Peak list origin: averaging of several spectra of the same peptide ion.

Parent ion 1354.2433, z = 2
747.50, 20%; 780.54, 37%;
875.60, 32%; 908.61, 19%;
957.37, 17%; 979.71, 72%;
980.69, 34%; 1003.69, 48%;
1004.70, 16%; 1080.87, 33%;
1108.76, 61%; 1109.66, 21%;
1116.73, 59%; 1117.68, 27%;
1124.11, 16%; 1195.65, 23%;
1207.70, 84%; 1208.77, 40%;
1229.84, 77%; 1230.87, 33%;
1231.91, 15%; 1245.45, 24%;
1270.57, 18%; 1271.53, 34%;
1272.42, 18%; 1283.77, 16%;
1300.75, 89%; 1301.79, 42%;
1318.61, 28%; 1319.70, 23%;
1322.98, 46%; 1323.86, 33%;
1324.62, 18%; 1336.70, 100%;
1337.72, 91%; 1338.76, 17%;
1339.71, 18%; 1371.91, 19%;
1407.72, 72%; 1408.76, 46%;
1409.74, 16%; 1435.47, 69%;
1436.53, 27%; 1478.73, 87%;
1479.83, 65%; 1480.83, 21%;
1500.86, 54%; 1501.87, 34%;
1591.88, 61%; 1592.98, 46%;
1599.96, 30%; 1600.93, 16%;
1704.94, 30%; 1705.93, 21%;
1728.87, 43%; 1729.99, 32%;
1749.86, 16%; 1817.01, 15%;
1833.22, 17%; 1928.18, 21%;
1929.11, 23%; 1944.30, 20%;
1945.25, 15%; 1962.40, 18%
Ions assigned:
b5	747.50
y7	780.54
b6	875.60
y8	908.61
y9	979.71
y9 iso1	980.69
b7	1003.69
b7 iso1	1004.70
y10	1108.76
y10 iso1	1109.66
b8	1116.73
b8 iso1	1117.68
y11	1207.70
y11 iso1	1208.77
b9	1229.84
b9 iso1	1230.87
b10-NH3	1283.77
b10	1300.75
b10 iso1	1301.79
y12	1336.70
y12 iso1	1337.72
b11	1371.91
y13	1407.72
y13 iso1	1408.76
y14	1478.73
y14 iso1	1479.83
b12	1500.86
b12 iso1	1501.87
y15	1591.88
y15 iso1	1592.98
b13	1599.96
b13 iso1	1600.93
y16	1704.94
y16 iso1	1705.93
b14	1728.87
b14 iso1	1729.99
y17	1833.22
b16	1928.18
b16 iso1	1929.11
Plausible peptides:
* [+304.2054]-GQGSIQQLLAAEVEAQHIVNAAR	0.99
Molecular formula: C109[13C]7H195N36[15N]O37; Protein: V-type proton ATPase subunit G1 (VHA-G1, O82628); Position in protein: 6-28; Organism: Arabidopsis thaliana

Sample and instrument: The sample was prepared from Arabidopsis thaliana. Fragmentation was done with CID. Fragment tolerance: 0.5 m/z.